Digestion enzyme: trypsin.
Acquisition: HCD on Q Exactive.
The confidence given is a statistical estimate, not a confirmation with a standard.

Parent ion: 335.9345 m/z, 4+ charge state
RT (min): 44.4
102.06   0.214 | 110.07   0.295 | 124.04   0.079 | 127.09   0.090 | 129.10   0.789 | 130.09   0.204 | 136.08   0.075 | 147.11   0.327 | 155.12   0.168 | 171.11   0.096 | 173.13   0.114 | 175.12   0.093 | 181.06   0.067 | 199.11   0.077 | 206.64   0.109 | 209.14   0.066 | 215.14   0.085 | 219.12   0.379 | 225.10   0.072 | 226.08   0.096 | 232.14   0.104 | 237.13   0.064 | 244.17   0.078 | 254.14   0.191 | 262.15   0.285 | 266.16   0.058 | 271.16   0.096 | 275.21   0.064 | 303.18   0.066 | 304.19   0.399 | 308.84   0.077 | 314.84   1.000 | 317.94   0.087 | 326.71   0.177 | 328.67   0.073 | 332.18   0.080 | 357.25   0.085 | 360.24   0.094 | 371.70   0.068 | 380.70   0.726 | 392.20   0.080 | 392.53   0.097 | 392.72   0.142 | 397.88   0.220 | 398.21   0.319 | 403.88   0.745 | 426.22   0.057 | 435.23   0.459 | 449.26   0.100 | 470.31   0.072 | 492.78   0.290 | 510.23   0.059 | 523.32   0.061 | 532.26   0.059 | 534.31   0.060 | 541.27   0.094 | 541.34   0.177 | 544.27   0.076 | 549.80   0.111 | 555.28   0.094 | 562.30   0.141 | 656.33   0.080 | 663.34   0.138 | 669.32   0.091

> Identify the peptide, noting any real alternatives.
LENSLKDEHKK - 99%

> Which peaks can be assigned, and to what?
  102.06 E immonium
  110.07 H immonium
  129.10 y1-H2O
  130.09 y1-NH3
  147.11 y1
  206.64 y3(2+)
  215.14 a2
  271.16 y4(2+)
  275.21 y2
  328.67 y5(2+)
  392.20 b7-NH3(2+)
  392.72 y6(2+)
  449.26 y7(2+)
  492.78 y8(2+)
  510.23 int KDEH
  549.80 y9(2+)
  656.33 y5

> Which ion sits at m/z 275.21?
Peak m/z 275.21 -> y2: the last 2 residues (KK), charge 1+.